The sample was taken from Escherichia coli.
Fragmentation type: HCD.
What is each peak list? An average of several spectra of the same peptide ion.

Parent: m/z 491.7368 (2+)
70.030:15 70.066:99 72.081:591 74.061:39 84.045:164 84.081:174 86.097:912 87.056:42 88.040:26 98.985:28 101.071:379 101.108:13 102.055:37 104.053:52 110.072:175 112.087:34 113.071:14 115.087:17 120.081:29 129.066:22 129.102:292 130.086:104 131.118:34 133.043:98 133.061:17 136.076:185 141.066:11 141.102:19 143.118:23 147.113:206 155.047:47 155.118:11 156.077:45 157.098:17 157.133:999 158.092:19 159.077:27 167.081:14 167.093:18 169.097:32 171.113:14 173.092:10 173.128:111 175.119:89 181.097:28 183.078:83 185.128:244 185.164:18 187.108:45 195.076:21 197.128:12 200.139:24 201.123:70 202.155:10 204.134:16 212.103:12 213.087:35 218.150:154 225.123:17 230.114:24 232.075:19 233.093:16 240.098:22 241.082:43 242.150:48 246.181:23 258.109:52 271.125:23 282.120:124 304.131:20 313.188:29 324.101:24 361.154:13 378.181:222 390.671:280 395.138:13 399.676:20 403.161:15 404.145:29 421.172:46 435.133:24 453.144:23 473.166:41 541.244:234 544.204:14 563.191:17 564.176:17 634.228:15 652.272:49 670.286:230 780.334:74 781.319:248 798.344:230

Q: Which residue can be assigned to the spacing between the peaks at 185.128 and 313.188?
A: They sit 128.060 apart, and that matches glutamine (Q) (residue mass 128.059).

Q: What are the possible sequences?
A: ALQEYC(+57.02)AK
Match probability: 0.99

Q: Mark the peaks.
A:
  84.045 imm. E-H2O
  84.081 imm. K-NH3
  86.097 imm. L/I
  101.071 imm. Q
  101.108 imm. K
  102.055 imm. E
  129.102 y1-H2O
  130.086 y1-NH3
  133.043 imm. C(cam)
  136.076 imm. Y
  147.113 y1
  157.133 a2
  185.128 b2
  200.139 y2-H2O
  201.123 y2-NH3
  218.150 y2
  230.114 int(QE-CO)
  232.075 int(C(+57.02)A)
  240.098 int(QE-H2O)
  242.150 int(LQ)
  258.109 int(QE)
  271.125 y4^2+
  313.188 b3
  324.101 int(YC(+57.02))
  361.154 y3-NH3
  378.181 y3
  390.671 y6-H2O^2+
  395.138 int(YC(+57.02)A)
  399.676 y6^2+
  403.161 int(QEY-H2O)
  421.172 int(QEY)
  435.133 int(EYC(+57.02)-H2O)
  453.144 int(EYC(+57.02))
  541.244 y4
  652.272 y5-H2O
  670.286 y5
  780.334 y6-H2O
  781.319 y6-NH3
  798.344 y6

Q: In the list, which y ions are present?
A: y1, y2, y3, y4, y5 and y6.

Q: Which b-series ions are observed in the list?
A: b2 and b3.

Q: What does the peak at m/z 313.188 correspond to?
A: That's b3 at m/z 313.188, in other words the first 3 residues (ALQ), charge 1+.

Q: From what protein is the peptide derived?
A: dTDP-4-dehydrorhamnose reductase (rfbD, P37760), residues 138 to 145.